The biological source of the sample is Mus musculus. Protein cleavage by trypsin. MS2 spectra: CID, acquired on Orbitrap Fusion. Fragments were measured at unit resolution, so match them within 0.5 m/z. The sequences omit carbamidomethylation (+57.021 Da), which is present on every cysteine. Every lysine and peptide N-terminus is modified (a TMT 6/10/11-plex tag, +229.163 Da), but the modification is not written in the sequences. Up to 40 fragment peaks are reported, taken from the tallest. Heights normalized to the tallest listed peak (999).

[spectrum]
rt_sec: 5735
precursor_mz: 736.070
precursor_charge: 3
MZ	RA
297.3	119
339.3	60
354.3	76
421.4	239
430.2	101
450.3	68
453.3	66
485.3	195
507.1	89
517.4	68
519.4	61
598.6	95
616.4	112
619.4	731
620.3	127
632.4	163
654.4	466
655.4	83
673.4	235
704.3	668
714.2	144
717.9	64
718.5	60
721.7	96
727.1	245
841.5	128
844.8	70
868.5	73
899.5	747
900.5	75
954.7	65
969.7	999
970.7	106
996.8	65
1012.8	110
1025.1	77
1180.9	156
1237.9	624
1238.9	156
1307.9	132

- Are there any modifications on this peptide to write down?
  No, none to report.

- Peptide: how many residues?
  It contains 19 residues.

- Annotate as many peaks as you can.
  y4 at 519.4 | y5 at 632.4 | y8 at 899.5 | y8^2+ at 450.3 | y9^2+ at 507.1 | y11 at 1237.9 | y11^2+ at 619.4 | b2 at 430.2 | b3 at 517.4 | b4 at 616.4 | b5 at 673.4 | b7 at 841.5 | b7^2+ at 421.4 | b8 at 969.7 | b11 at 1307.9 | b11^2+ at 654.4 | b15^2+ at 844.8 | y8 iso1 at 900.5 | b8 iso1 at 970.7 | y11 iso1 at 1238.9

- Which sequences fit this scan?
  EASVGPAQPQLPAVLQESR
Probability correct: 99%
Other candidates: none found

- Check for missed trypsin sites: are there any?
  None present.

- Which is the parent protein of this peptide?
  2-oxoglutarate dehydrogenase-like, mitochondrial (Ogdhl, E9Q7L0), residues 80 to 98.